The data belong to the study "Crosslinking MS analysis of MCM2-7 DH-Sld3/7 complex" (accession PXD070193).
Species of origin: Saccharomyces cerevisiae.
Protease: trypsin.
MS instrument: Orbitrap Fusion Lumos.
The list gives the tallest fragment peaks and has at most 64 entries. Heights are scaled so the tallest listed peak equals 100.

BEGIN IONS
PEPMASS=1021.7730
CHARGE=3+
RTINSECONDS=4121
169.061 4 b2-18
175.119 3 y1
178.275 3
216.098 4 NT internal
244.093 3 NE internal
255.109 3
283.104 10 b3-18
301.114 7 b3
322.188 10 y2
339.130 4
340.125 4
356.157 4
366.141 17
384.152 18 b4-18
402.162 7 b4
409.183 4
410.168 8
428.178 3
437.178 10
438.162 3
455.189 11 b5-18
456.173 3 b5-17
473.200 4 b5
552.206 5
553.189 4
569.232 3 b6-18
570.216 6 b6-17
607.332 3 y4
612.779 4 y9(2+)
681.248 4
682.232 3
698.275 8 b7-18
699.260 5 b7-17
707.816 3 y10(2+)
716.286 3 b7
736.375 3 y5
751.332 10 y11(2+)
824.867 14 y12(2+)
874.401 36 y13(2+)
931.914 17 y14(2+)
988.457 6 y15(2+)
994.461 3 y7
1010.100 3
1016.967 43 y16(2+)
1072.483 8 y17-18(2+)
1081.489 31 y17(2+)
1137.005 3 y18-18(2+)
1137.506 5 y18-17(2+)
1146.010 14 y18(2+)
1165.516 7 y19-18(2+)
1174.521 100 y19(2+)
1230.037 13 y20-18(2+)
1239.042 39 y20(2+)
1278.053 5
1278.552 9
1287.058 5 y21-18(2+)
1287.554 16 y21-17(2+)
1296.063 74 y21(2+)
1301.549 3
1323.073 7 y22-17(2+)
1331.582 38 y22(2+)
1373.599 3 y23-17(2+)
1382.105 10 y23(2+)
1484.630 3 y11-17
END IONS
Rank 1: EGNTANEGEEGLDVFSW(kyn)TEEEEREFR - 0.90
Molecular formula: C128H187N35O53; Precursor error: -1.4 ppm; Bond coverage: 20 of 25; Source protein: DNA replication licensing factor MCM2 (MCM2, P29469); Taxon: Saccharomyces cerevisiae; Neutral mass: 3062.297 Da; Order not shown by the fragments: E1-N3, T18-E19, R23-E24